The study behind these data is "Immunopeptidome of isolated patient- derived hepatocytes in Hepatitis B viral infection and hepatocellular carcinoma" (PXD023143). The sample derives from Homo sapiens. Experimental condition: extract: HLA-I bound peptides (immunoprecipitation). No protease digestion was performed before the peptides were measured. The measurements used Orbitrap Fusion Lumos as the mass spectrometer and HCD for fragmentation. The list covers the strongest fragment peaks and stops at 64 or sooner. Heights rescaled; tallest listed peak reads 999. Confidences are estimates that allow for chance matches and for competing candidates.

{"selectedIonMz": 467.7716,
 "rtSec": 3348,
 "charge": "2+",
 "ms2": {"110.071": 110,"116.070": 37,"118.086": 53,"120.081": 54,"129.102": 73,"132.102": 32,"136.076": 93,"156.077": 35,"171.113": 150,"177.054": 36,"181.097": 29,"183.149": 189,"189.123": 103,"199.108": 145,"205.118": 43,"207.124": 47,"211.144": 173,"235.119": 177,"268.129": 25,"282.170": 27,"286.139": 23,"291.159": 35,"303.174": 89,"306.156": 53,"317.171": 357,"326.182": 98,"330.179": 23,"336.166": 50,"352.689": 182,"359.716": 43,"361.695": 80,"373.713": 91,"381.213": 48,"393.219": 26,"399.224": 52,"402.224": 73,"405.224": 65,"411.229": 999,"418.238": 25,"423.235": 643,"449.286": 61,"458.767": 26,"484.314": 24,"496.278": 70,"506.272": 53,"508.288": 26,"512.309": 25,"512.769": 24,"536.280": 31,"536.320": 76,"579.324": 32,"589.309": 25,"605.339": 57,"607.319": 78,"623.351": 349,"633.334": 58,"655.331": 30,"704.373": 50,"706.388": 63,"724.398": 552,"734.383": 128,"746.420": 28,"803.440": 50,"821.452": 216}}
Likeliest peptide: LPTSLPHAV (confidence 0.50) / IPTSLPHAV (confidence 0.50)
Measured neutral mass: 933.529 Da
Peaks accounted for, taking the likeliest candidate:
y1	118.086
y2	189.123
y3	326.182
y4	423.235
y5	536.320
y6	623.351
y7	724.398
y8	821.452
y8²⁺	411.229
b2	211.144
b4	399.224
b5	512.309
b7	746.420
b7²⁺	373.713
y2-H2O	171.113
y4-H2O	405.224
y6-H2O	605.339
y6-H2O²⁺	303.174
y7-H2O	706.388
y8-H2O	803.440
y8-H2O²⁺	402.224
b4-H2O	381.213
a2	183.149
a5	484.314
precursor-H2O²⁺	458.767
int PT-H2O	181.097
int PT	199.108
int PH-CO	207.124
int PH	235.119
int PTS-H2O	268.129
int PTS	286.139
int PHA	306.156
int PTSLP	496.278
int PTSLPH	633.334
imm H	110.071